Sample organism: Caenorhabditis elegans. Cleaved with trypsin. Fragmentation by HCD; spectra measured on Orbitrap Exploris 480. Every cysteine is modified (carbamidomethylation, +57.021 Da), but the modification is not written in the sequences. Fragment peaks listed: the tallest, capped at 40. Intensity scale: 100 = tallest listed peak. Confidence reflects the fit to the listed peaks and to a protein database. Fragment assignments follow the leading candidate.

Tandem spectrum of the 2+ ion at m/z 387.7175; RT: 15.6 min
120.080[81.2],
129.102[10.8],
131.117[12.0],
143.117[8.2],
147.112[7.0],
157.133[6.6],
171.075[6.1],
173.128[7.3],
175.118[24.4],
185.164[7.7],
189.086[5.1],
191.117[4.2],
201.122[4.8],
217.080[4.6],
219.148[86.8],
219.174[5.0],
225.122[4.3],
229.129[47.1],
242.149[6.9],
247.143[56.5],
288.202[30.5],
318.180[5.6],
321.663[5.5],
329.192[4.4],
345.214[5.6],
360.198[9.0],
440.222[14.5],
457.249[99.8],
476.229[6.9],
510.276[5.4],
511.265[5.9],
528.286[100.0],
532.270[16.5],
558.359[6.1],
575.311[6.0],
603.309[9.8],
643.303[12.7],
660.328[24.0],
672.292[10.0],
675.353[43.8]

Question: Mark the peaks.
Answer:
528.286 y5
457.249 y4
219.148 a2
120.080 immonium F
247.143 b2
229.129 y4^2
675.353 y6
175.118 y1
440.222 y4-NH3
360.198 y3
511.265 y5-NH3
318.180 b3

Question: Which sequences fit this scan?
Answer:
1. VFAPGQR (high)

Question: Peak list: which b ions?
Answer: b2 and b3.

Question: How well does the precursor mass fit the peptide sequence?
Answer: Expected m/z 387.7165; deviation +2.6 ppm.

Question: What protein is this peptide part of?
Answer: Protein lin-54 (lin-54, Q95QD7), residues 168 to 174.